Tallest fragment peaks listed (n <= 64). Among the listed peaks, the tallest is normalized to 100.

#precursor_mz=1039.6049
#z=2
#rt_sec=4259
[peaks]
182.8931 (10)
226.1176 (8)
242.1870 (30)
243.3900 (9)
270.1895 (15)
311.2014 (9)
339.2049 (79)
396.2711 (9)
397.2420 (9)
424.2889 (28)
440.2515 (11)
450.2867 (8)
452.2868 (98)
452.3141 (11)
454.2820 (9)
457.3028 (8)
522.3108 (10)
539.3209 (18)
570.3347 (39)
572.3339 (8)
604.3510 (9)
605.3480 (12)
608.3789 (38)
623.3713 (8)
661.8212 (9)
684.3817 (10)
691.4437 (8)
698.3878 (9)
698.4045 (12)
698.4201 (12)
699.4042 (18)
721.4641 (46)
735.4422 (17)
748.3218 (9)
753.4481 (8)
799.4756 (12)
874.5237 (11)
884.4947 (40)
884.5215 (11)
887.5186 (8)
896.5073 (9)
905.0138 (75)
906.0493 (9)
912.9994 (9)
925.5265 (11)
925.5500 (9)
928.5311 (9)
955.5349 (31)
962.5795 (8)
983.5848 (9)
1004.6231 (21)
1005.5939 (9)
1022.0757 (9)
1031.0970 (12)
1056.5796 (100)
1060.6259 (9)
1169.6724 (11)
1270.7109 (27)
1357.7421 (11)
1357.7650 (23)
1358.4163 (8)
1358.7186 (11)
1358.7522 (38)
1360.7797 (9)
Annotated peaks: y10 1056.5796, int. LPQL 452.2868, int. LPQ 339.2049, y17^2 905.0138, b6 721.4641, y8 884.4947, y5 570.3347, b5 608.3789, y9 955.5349, a2 242.1870, y12 1270.7109, b9-H2O 1004.6231, int. PQLIS 539.3209, precursor-NH3^2 1031.0970, y11 1169.6724, y13 1357.7421, b9-NH3 1005.5939, y6 698.3878, y17-NH3^2 896.5073, int. PQ 226.1176
Proposed sequence: [+57.0215]-VLPQLISTITASVQNPALR
Match confidence: medium
Precursor neutral mass: 2077.195 Da

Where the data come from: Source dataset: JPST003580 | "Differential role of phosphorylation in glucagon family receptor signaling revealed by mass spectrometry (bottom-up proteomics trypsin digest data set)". Species: Homo sapiens. Recorded for this sample: strain: FreeStyle 293-F; material: cells; treatment: vehicle (DMSO); time: 10 min. Enzyme used for proteolysis: trypsin.